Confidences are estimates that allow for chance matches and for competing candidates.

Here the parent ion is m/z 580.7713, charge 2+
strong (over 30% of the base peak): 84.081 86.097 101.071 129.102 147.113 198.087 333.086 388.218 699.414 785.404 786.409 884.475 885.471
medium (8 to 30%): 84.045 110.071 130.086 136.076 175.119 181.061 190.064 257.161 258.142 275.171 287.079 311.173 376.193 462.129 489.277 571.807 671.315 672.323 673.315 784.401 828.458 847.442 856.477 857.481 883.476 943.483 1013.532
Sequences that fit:
1) (+57.02)-C(+57.02)DEPILSNR	90%
Molecular formula: C46H77N15O18S; Mass error: -1.0 ppm; Explained intensity: 33%; Bond coverage: 6 of 8; From protein: Phosphatidylethanolamine-binding protein 1 (PEBP1, P30086); Taxon: Homo sapiens; Observed mass: 1159.528 Da; Order not shown by the fragments: P4-I5, S7-N8
Labelled peaks: 84.045 is imm(E-H2O), 86.097 is imm(L/I), 175.119 is y(1), 190.064 is a(1), 333.086 is b(2), 376.193 is y(3), 462.129 is b(3), 489.277 is y(4), 699.414 is y(6), 828.458 is y(7), 943.483 is y(8)

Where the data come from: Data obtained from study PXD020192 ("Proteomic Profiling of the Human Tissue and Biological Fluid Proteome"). The material is from Homo sapiens. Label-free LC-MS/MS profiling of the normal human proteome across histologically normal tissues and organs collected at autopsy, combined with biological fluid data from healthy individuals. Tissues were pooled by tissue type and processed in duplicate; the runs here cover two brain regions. Experimental condition: material: medulla oblongata; clinical group: normal. Proteins were proteolysed with trypsin. The spectra come from Q Exactive HF, and fragmentation was by HCD.